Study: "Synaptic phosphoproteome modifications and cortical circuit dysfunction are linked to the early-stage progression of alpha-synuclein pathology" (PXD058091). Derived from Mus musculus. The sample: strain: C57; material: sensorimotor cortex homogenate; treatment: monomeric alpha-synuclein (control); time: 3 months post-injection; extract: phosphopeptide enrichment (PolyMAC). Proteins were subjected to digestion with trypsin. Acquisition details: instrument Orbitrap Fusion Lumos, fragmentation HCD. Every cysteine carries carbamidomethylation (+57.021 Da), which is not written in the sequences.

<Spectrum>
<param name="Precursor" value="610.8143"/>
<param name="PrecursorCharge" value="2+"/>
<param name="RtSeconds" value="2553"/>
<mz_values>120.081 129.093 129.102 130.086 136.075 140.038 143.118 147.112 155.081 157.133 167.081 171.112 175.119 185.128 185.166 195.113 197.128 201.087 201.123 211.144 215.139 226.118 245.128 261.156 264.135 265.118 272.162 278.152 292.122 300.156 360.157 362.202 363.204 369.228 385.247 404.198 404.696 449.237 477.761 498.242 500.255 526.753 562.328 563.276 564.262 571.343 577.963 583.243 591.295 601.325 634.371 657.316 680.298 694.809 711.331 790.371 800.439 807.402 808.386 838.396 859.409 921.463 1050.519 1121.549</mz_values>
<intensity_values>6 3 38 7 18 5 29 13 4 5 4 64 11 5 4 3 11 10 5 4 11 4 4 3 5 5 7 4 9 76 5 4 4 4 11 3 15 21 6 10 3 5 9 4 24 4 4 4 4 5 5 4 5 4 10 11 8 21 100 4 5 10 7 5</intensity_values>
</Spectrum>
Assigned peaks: y1 (147.112) | y2 (261.156) | y3 (362.202) | y4 (449.237) | y5 (564.262) | y6 (711.331) | y7 (808.386) | y7^2+ (404.696) | y8 (921.463) | y9 (1050.519) | y10 (1121.549) | b2 (171.112) | b3 (300.156) | b8 (859.409) | y1-H2O (129.102) | y1-NH3 (130.086) | y7-H2O (790.371) | a2 (143.118) | a3 (272.162) | int(AE) (201.087) | int(IP) (211.144) | int(PF) (245.128) | int(PFN[+0.9840]) (360.157) | imm. F (120.081)
Candidate sequences:
* VAEIPFN[+0.9840]STNK (0.99)
Molecular formula: C54H85N13O19 | Precursor error: +4.6 ppm | Explained intensity: 66% | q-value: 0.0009 | Measured neutral mass: 1219.614 Da | Stretches of unproven order: none